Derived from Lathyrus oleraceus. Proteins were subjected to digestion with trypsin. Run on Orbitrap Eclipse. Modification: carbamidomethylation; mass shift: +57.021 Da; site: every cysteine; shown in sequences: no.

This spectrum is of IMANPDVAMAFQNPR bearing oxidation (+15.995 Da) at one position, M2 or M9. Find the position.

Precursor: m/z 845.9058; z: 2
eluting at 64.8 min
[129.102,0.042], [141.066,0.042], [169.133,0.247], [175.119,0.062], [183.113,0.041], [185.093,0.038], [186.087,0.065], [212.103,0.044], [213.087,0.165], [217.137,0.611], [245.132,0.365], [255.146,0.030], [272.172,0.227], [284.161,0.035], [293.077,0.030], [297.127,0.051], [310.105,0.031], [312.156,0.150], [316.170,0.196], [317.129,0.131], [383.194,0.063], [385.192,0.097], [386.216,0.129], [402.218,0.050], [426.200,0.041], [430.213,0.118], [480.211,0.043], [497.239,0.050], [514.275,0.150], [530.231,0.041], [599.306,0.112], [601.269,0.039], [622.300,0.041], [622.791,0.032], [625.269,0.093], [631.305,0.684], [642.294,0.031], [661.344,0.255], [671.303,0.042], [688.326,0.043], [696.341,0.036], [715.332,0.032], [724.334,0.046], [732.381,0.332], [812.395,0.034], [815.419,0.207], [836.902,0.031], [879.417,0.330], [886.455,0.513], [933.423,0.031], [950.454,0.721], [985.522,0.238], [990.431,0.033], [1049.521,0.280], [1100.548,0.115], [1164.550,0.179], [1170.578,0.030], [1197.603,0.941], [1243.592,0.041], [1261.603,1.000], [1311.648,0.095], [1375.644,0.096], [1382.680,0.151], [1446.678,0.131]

Modification site M9, peptide IMANPDVAM[+15.9949]AFQNPR. The evidence from y11^2+ at 631.305, y8 at 950.454 and y11 at 1261.603 fits M9 and not M2.

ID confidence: 99%
Labelled peaks:
y1	175.119
y2	272.172
y3	386.216
y4	514.275
y5	661.344
y6	732.381
y7	879.417
y8	950.454
y9	1049.521
y10	1164.550
y11	1261.603
y11^2+	631.305
y12	1375.644
y12^2+	688.326
y13	1446.678
b2	245.132
b3	316.170
b4	430.213
b6	642.294
b8	812.395
y2-17	255.146
y7-64	815.419
y8-64	886.455
y8-17	933.423
y9-64	985.522
y10-64	1100.548
y11-64	1197.603
y11-18	1243.592
y11-64^2+	599.306
y11-18^2+	622.300
y11-17^2+	622.791
y12-64	1311.648
y13-64	1382.680
y13-17^2+	715.332
b6-17	625.269
b7-17	724.334
a2	217.137
a4	402.218
prec-18^2+	836.902
internal-PD-28	185.093
internal-AN	186.087
internal-NP	212.103
internal-PD	213.087
internal-PDV	312.156
internal-MAN	317.129
internal-PDVA	383.194
internal-NPDV	426.200
internal-PDVAM[+15.9949]	530.231
internal-PDVAM[+15.9949]A	601.269